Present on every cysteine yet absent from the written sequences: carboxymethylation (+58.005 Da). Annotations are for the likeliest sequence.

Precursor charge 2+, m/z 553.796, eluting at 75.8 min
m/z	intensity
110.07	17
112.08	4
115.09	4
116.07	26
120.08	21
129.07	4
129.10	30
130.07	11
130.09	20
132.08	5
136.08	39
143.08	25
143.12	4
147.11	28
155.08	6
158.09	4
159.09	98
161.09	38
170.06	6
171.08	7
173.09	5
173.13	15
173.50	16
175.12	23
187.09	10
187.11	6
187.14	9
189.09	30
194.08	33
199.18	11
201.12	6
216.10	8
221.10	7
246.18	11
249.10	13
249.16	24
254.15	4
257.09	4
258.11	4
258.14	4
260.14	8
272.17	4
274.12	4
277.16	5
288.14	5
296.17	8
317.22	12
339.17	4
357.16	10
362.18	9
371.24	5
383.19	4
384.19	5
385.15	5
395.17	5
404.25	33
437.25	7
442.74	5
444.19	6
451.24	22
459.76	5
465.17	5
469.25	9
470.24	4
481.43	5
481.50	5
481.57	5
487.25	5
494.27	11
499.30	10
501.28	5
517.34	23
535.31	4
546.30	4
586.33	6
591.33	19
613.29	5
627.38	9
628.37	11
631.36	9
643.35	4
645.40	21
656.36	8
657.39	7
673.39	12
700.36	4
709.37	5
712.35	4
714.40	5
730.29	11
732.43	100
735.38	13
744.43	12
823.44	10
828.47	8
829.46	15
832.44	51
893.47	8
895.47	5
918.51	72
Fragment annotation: y7 732.43 | imm W 159.09 | y8 918.51 | a2 161.09 | y4 404.25 | y1-H2O 129.10 | b2 189.09 | y1 147.11 | y5 517.34 | y8-NH3^2+ 451.24 | y6 645.40 | y1-NH3 130.09 | internal LS-CO 173.13 | y3 317.22 | y6-NH3 628.37 | y2 246.18 | b3-H2O 357.16 | y6-H2O 627.38 | internal TW-CO 260.14 | internal SQ 216.10 | b2-H2O 171.08 | internal LS 201.12 | b4-H2O 444.19 | y9-H2O^2+ 501.28 | y8^2+ 459.76 | internal TW 288.14 | internal SAV 258.14 | internal WS 274.12
Candidate sequences: {"STWSQLSAVK": "99%"}
Formula: C49H79N13O16; Intensity explained: 48%; Backbone bonds with an ion: 8 of 9; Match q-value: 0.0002; From protein: Rho guanine nucleotide exchange factor 26 (ARHGEF26, Q96DR7); Species: Homo sapiens; Measured neutral mass: 1105.577 Da

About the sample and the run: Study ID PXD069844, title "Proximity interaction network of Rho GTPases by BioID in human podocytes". Organism of origin: Homo sapiens. Sample details: material: immortalized podocytes, streptavidin pulldown; treatment: BioID bait Rac1; genotype: nucleotide-free mutant. Proteins were proteolysed with trypsin. Tandem mass spectra were obtained on Orbitrap Fusion.